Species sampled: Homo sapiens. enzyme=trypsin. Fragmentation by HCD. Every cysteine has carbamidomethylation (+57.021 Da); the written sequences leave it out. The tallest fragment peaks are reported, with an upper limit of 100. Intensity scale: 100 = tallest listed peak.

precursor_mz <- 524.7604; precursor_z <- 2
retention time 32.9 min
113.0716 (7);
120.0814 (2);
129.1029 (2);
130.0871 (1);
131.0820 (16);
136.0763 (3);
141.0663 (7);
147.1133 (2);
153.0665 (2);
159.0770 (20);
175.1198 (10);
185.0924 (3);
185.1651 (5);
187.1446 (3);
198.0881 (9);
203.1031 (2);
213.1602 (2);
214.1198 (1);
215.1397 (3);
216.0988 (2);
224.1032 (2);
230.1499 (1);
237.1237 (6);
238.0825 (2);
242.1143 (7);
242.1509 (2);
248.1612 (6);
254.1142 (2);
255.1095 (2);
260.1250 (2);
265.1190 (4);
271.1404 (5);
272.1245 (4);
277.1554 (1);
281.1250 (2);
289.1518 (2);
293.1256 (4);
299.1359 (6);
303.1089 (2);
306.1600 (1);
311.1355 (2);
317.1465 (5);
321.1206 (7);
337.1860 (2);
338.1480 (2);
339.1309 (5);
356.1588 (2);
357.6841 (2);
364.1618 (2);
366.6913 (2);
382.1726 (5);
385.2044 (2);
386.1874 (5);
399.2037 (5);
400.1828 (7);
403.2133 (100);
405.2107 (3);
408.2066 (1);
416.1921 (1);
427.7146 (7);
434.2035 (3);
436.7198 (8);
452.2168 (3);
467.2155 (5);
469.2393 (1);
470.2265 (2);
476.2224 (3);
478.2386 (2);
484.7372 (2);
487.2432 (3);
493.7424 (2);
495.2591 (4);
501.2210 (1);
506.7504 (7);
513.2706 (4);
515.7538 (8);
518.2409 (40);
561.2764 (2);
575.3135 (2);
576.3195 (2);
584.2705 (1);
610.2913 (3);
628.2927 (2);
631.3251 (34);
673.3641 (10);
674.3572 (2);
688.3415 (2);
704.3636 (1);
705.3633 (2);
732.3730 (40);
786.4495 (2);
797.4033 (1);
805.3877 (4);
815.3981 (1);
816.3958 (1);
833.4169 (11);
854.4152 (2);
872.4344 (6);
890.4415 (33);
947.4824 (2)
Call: GTGTTLDPMR, very high
Explained intensity: 68% | Observed mass: 1047.506 Da | Order not fixed by the main ion series: G1-T2
Ion assignments:
y1: 175.1198
y2: 306.1600
y3: 403.2133
y4: 518.2409
y5: 631.3251
y6: 732.3730
y6++: 366.6913
y7: 833.4169
y8: 890.4415
b2: 159.0770
b3: 216.0988
b4: 317.1465
y3-H2O: 385.2044
y3-NH3: 386.1874
y6-H2O++: 357.6841
y7-NH3: 816.3958
y7-H2O++: 408.2066
y8-H2O: 872.4344
y8-H2O++: 436.7198
y9-H2O++: 487.2432
b2-H2O: 141.0663
b3-H2O: 198.0881
b4-H2O: 299.1359
b5-H2O: 400.1828
b6-H2O: 513.2706
b7-H2O: 628.2927
a2: 131.0820
a4: 289.1518
prec-H2O++: 515.7538
internal TT-H2O: 185.0924
internal TL-CO: 187.1446
internal TT: 203.1031
internal TL: 215.1397
internal TGT-H2O: 242.1143
internal TGT: 260.1250